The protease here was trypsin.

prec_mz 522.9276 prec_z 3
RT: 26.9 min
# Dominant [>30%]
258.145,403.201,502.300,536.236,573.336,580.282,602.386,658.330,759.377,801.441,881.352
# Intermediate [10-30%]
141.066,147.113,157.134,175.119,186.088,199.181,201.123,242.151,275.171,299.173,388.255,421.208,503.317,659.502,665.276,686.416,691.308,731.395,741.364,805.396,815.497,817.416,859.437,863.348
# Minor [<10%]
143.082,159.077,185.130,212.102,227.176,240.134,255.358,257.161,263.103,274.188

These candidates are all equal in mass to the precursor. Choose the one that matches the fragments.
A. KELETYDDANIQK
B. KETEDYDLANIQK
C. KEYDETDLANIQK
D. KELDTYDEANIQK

C fits best. Matched b and y ions stand at 6 for A, 9 for B, 12 for C and 7 for D.

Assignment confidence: confident, 99%
Annotated peaks:
y1	147.113
int(LA-CO)	157.134
int(LA)	185.130
int(AN)	186.088
b2-H2O	240.134
int(IQ)	242.151
y2-H2O	257.161
b2	258.145
y2	275.171
int(LAN)	299.173
y3	388.255
b3-H2O	403.201
b3	421.208
y4	502.300
b4	536.236
y5	573.336
b5	665.276
y6	686.416
y7	801.441
b7-H2O	863.348
b7	881.352
Another precursor seems to contribute: GERPAFTPQSGNFR (3+, m/z 521.93): y1 175.119, y5 580.282, b6 658.330, b7 759.377, y7 805.396